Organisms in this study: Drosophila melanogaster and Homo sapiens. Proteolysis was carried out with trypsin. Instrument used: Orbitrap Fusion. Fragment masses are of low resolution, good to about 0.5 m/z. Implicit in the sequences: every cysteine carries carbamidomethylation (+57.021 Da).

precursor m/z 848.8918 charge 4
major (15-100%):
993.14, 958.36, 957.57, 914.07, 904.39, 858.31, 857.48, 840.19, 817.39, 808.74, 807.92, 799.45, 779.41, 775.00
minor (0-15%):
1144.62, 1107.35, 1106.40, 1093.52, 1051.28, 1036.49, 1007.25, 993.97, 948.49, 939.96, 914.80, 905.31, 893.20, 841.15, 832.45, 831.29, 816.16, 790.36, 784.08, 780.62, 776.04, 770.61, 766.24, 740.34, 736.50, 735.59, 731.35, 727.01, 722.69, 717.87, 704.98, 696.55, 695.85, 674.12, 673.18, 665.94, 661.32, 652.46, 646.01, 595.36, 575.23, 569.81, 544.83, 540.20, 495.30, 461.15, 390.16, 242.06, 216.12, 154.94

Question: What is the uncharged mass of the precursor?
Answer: 3391.538 Da. Working: subtract the proton mass 1.00728 from the m/z, then multiply by 4.

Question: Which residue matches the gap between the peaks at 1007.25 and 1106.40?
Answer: Peak-to-peak difference 99.15; matches valine (V), residue mass 99.07.

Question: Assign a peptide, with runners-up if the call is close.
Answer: GPSPNTHTTGGVTNSASLVGSGNNSGHSGNANANEK
Match confidence: 99%
Other contenders: none

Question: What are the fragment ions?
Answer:
390.16	y3
461.15	y4
575.23	y5
817.39	y8
904.39	y9
779.41	y16^2+
807.92	y17^2+
857.48	y18^2+
914.07	y19^2+
957.57	y20^2+
993.14	y21^2+
1036.49	y22^2+
1093.52	y23^2+
154.94	b2
242.06	b3
893.20	b9
1007.25	b11
1106.40	b12
661.32	b14^2+
704.98	b15^2+
740.34	b16^2+
784.08	b17^2+
840.19	b18^2+
673.18	b7-H2O
831.29	b18-H2O^2+
1107.35	b12 isotope

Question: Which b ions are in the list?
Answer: b2, b3, b9, b11, b12, b14, b15, b16, b17 and b18.